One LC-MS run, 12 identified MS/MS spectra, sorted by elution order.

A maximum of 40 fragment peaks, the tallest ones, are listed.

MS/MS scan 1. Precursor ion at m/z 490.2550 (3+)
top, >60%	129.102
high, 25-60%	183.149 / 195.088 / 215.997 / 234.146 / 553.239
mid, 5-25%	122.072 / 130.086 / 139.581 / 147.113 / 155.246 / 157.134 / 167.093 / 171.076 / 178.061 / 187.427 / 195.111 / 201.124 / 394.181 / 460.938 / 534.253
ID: GHAGAIVSGGKGGADSK, very likely, 90%
Termini: one end was not made by the enzyme
Explained peaks: 147.113: y1 | 234.146: y2 | 534.253: y6 | 195.088: b2 | 394.181: b5 | 129.102: y1-H2O | 130.086: y1-NH3 | 167.093: a2

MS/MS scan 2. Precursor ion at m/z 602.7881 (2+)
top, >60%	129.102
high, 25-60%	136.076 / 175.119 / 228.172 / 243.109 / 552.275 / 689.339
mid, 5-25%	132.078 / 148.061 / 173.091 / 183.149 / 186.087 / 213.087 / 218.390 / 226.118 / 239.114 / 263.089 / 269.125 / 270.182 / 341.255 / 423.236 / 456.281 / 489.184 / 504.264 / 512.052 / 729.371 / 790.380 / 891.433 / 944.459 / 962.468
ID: GGQATTHEFTR, near certain, 99%
Termini: one end was not made by the enzyme
Explained peaks: 175.119: y1 | 423.236: y3 | 552.275: y4 | 689.339: y5 | 790.380: y6 | 891.433: y7 | 962.468: y8 | 243.109: b3 | 944.459: y8-H2O

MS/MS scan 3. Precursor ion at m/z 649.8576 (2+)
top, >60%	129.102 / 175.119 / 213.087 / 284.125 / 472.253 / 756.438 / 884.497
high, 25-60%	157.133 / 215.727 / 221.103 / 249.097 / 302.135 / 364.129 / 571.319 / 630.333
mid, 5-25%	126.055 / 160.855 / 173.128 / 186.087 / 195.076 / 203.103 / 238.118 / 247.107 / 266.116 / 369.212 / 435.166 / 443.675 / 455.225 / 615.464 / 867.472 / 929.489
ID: ETAIQGKVPAER, near certain, 99%
Termini: one end was not made by the enzyme
Explained peaks: 175.119: y1 | 472.253: y4 | 571.319: y5 | 756.438: y7 | 884.497: y8 | 302.135: b3 | 455.225: y4-NH3 | 867.472: y8-NH3 | 213.087: b2-H2O | 284.125: b3-H2O | 203.103: a2 | 186.087: QG internal

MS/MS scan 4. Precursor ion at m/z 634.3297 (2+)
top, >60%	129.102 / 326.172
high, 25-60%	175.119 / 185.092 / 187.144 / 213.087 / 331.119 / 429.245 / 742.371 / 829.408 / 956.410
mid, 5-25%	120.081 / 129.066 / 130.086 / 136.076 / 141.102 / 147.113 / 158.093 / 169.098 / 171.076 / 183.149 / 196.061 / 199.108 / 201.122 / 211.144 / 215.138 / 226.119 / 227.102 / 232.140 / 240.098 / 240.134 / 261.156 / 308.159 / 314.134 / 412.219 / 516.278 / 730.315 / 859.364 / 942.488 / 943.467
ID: DPLISPESPANK, near certain, 99%
Termini: one end was not made by the enzyme
Explained peaks: 147.113: y1 | 261.156: y2 | 429.245: y4 | 516.278: y5 | 742.371: y7 | 829.408: y8 | 942.488: y9 | 213.087: b2 | 326.172: b3 | 129.102: y1-H2O | 130.086: y1-NH3 | 412.219: y4-NH3 | 308.159: b3-H2O | 185.092: a2 | 141.102: PA-CO internal | 169.098: PA internal | 183.149: PL-CO internal | 199.108: PE-CO internal | 201.122: IS internal | 211.144: PL internal | 227.102: PE internal | 314.134: SPE internal

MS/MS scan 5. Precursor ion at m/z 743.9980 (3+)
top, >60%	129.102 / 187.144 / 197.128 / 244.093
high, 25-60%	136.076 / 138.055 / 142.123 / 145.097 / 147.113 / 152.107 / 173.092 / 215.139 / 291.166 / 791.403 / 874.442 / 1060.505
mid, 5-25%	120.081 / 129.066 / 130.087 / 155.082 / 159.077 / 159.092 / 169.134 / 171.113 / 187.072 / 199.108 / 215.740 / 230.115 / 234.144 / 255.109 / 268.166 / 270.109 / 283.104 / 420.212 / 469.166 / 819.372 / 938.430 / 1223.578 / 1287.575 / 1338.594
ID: LTAGDAGNGADYWM[Oxidation]SRQEGSK, very likely, 90%
Termini: one end was not made by the enzyme
Explained peaks: 147.113: y1 | 234.144: y2 | 291.166: y3 | 420.212: y4 | 791.403: y7 | 938.430: y8 | 1287.575: y10 | 215.139: b2 | 129.102: y1-H2O | 130.087: y1-NH3 | 874.442: y8-CH4SO | 1223.578: y10-CH4SO | 197.128: b2-H2O | 268.166: b3-H2O | 187.144: a2 | 129.066: AG internal | 145.097: TA-CO internal | 155.082: TA-H2O internal | 159.077: DA-CO internal | 173.092: TA internal | 187.072: DA internal | 230.115: TAG internal | 244.093: AGD internal | 136.076: imm(Y) | 159.092: imm(W)

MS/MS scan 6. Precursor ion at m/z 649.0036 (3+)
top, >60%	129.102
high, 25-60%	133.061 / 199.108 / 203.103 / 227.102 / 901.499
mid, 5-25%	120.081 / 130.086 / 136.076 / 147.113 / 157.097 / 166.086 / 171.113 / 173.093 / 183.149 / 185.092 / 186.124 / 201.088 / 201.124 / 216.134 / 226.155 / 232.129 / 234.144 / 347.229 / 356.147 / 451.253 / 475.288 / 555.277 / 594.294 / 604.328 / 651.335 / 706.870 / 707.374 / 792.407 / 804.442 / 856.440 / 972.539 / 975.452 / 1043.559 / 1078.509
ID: IPEETM[Oxidation]GKAAPSIEQISK, near certain, 99%
Termini: one end was not made by the enzyme
Explained peaks: 147.113: y1 | 234.144: y2 | 347.229: y3 | 475.288: y4 | 604.328: y5 | 804.442: y7 | 901.499: y8 | 451.253: y8^2 | 972.539: y9 | 1043.559: y10 | 856.440: b16^2 | 129.102: y1-H2O | 130.086: y1-NH3 | 216.134: y2-H2O | 183.149: a2 | 356.147: PEE internal | 555.277: PSIEQ internal

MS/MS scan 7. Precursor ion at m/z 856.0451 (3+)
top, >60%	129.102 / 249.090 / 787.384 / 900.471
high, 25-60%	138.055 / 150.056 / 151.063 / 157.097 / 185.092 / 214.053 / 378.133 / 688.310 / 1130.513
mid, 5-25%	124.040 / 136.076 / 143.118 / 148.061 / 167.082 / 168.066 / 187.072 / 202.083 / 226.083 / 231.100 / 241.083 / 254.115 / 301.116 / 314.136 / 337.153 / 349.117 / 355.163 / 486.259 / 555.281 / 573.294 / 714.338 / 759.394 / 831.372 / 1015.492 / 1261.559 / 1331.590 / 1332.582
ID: KLEDSDVIDDSNSPSSTVTEENNA, very likely, 90%
Termini: one end was not made by the enzyme
Explained peaks: 486.259: b4 | 573.294: b5 | 688.310: b6 | 787.384: b7 | 900.471: b8 | 1015.492: b9 | 1130.513: b10 | 1331.590: b12 | 187.072: y2-NH3 | 301.116: y3-NH3 | 555.281: b5-H2O | 1332.582: b12 13C

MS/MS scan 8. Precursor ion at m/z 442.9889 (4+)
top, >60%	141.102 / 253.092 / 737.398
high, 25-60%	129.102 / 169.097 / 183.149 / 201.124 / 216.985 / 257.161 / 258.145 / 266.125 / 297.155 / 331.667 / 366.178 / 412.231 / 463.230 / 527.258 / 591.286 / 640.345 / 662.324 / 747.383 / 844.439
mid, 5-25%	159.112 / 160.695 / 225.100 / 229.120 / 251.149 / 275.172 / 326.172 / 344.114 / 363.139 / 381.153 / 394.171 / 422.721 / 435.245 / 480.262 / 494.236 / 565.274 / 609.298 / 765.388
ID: APAQLHDISVPLDHQK, very likely, 90%
Termini: one end was not made by the enzyme
Explained peaks: 275.172: y2 | 412.231: y3 | 527.258: y4 | 640.345: y5 | 737.398: y6 | 169.097: b2 | 129.102: y1-H2O | 257.161: y2-H2O | 258.145: y2-NH3 | 141.102: a2 | 297.155: PAQ internal | 326.172: PLD internal | 366.178: LHD internal | 381.153: DHQ internal | 463.230: PLDH internal | 494.236: QLHD internal | 591.286: PLDHQ internal | 662.324: PAQLHD internal

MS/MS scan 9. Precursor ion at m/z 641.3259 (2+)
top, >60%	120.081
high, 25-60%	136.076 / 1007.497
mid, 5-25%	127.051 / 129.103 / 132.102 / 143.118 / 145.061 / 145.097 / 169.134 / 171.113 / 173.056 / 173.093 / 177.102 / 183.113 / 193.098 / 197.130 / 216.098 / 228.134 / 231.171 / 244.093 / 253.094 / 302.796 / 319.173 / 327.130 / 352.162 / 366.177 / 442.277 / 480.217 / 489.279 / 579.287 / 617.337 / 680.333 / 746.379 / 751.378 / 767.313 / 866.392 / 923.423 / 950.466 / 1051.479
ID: GDATNLDHVQVL, very likely, 85%
Termini: one end was not made by the enzyme
Explained peaks: 132.102: y1 | 231.171: y2 | 173.056: b2 | 244.093: b3 | 923.423: b9 | 1051.479: b10 | 327.130: b4-H2O | 145.061: a2 | 216.098: a3

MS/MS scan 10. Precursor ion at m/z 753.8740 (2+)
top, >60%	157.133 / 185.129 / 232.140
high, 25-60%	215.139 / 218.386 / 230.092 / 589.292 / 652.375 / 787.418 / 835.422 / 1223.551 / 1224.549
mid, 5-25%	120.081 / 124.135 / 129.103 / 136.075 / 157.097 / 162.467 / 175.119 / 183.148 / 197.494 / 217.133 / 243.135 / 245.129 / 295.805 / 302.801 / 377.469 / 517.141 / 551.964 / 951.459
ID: AIVGSEDFVEIDGR, very likely, 90%
Termini: one end was not made by the enzyme
Explained peaks: 175.119: y1 | 232.140: y2 | 589.292: y5 | 835.422: y7 | 1223.551: y11 | 185.129: b2 | 157.133: a2 | 129.103: VG-CO internal | 157.097: VG internal | 215.139: EI-CO internal | 243.135: EI internal | 120.081: imm(F) | 1224.549: y11 13C

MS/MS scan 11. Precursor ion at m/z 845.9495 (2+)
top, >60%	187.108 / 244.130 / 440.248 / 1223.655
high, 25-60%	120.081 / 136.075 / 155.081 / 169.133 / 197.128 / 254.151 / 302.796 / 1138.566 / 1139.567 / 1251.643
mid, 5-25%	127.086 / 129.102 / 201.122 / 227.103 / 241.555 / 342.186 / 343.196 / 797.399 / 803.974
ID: GAPARDTGAPIMIPVGPA, very likely, 90%
Termini: one end was not made by the enzyme
Explained peaks: 187.108: y2 | 244.130: y3 | 343.196: y4 | 440.248: y5 | 797.399: b9 | 1138.566: b12 | 1251.643: b13 | 1223.655: a13 | 127.086: GP-CO internal | 155.081: GP internal | 169.133: PV-CO internal | 197.128: PV internal | 254.151: PVG internal | 342.186: PIM internal | 1139.567: b12 13C

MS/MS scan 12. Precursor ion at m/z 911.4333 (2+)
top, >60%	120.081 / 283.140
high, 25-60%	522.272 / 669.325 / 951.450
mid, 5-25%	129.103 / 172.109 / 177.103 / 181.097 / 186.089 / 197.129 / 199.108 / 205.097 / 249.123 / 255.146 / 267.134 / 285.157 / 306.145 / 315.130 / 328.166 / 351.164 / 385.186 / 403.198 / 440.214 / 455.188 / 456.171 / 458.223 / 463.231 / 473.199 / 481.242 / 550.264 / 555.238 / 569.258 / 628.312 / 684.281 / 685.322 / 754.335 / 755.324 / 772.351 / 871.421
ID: EGLSAENAVPGQPTFGFT, very likely, 90%
Termini: one end was not made by the enzyme
Explained peaks: 267.134: y2 | 669.325: y6 | 951.450: y9 | 458.223: b5 | 772.351: b8 | 871.421: b9 | 249.123: y2-H2O | 306.145: y3-H2O | 440.214: b5-H2O | 569.258: b6-H2O | 684.281: b7-NH3 | 754.335: b8-H2O | 755.324: b8-NH3 | 177.103: FG-CO internal | 181.097: PT-H2O internal | 186.089: NA internal | 197.129: VP internal | 199.108: PT internal | 205.097: FG internal | 283.140: PGQ internal | 285.157: NAV internal | 315.130: AEN internal | 403.198: PTFG internal | 481.242: PGQPT internal | 550.264: PTFGF internal | 628.312: PGQPTF internal | 120.081: imm(F)

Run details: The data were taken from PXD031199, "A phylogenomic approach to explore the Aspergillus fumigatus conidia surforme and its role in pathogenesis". Trypsin shaving of 1e9 conidia for 5 min at 37 C, filtered, acidified, dried; nanoLC (C18, 90 min gradient) on Q Exactive HF, Top15 DDA, positive mode. Protease: trypsin. Spectra were acquired on Q Exactive HF.